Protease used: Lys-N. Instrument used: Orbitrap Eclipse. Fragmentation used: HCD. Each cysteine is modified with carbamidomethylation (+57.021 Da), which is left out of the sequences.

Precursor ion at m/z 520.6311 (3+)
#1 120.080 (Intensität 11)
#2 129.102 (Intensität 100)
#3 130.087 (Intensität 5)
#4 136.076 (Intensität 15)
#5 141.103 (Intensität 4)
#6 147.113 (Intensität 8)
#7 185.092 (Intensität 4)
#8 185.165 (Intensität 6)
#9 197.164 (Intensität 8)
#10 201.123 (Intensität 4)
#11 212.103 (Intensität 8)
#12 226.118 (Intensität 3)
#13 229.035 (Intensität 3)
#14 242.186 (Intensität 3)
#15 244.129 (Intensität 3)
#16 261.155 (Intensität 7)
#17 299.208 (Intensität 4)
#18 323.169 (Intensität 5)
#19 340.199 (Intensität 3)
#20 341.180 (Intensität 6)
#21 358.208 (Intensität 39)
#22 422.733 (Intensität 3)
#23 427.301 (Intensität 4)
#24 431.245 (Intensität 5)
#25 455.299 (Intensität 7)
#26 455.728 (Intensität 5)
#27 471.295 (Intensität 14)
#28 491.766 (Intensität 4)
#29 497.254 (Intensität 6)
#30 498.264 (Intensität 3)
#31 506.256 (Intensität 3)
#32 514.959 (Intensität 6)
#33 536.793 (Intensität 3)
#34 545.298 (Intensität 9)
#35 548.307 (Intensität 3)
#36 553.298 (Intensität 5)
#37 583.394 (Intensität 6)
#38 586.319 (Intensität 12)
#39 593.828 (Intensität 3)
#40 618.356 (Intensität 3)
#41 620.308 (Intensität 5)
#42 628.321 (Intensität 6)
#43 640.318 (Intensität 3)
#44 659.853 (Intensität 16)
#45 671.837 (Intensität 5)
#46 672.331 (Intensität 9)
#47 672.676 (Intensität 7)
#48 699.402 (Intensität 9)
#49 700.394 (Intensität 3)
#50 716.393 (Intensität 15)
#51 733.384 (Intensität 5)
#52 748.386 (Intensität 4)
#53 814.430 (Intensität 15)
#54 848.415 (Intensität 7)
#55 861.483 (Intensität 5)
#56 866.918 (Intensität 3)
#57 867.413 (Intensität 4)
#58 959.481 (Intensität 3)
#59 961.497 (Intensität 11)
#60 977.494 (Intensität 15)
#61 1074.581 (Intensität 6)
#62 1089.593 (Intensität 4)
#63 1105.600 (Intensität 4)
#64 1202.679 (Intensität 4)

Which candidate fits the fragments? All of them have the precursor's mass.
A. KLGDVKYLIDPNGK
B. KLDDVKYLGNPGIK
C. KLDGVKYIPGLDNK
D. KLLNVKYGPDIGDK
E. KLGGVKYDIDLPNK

Answer: E, KLGGVKYDIDLPNK. Matched b and y ions: 5 for A, 7 for B, 5 for C, 4 for D and 20 for E.

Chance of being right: 99%
Peak identities: 129.102 [y_1-H2O] | 130.087 [y_1-NH3] | 136.076 [imm. Y] | 141.103 [b_3-H2O++] | 147.113 [y_1] | 212.103 [internal-PN] | 242.186 [b_2] | 244.129 [y_2-NH3] | 261.155 [y_2] | 299.208 [b_3] | 340.199 [y_3-H2O] | 341.180 [y_3-NH3] | 358.208 [y_3] | 422.733 [b_8-NH3++] | 427.301 [a_5] | 431.245 [b_8++] | 455.299 [b_5] | 471.295 [y_4] | 514.959 [parent-NH3+++] | 545.298 [b_10++] | 553.298 [y_9++] | 583.394 [b_6] | 586.319 [y_5] | 593.828 [y_10-H2O++] | 659.853 [y_12++] | 699.402 [y_6] | 716.393 [y_13++] | 814.430 [y_7] | 861.483 [b_8] | 959.481 [y_8-H2O] | 977.494 [y_8] | 1089.593 [b_10] | 1202.679 [b_11]